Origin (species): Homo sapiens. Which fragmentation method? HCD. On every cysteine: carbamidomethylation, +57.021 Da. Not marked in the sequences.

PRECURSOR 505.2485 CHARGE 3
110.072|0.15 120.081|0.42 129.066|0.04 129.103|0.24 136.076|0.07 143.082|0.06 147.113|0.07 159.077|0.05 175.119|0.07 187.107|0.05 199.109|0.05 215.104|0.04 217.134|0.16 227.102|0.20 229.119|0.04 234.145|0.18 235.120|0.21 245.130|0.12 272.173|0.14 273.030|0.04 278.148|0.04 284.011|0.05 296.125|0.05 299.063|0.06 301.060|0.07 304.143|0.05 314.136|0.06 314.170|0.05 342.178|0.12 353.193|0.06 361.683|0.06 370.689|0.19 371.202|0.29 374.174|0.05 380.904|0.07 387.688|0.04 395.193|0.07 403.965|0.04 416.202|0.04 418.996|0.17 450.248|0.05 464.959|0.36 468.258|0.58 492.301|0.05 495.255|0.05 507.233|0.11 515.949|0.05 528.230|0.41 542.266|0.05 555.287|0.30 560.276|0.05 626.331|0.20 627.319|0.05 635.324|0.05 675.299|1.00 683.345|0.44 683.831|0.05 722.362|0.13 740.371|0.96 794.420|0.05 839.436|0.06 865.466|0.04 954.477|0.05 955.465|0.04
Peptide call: FPESVDVGGASPHSK
Reliability: 0.99
Theoretical neutral mass: 1512.7209 Da
Share of listed intensity explained: 79%
Precursor neutral mass: 1512.724 Da
Fragment annotation: [(110.072, "H immonium"), (120.081, "F immonium"), (129.066, "int(GA)"), (129.103, "y1-H2O"), (147.113, "y1"), (159.077, "int(AS)"), (187.107, "int(SV)"), (199.109, "int(PE-CO)"), (215.104, "int(VD)"), (217.134, "a2"), (227.102, "int(PE)"), (234.145, "y2"), (235.120, "int(PH)"), (245.130, "b2"), (278.148, "y5²⁺"), (296.125, "int(PES-H2O)"), (314.136, "int(PES)"), (314.170, "int(VDV)"), (342.178, "y7²⁺"), (353.193, "y3-H2O"), (361.683, "y8-H2O²⁺"), (370.689, "y8²⁺"), (371.202, "y3"), (374.174, "b3"), (450.248, "y4-H2O"), (468.258, "y4"), (528.230, "int(PESVD)"), (542.266, "b5-H2O"), (555.287, "y5"), (560.276, "b5"), (626.331, "y6"), (675.299, "b6"), (683.345, "y7"), (683.831, "y14²⁺"), (722.362, "y8-H2O"), (740.371, "y8"), (839.436, "y9"), (954.477, "y10")]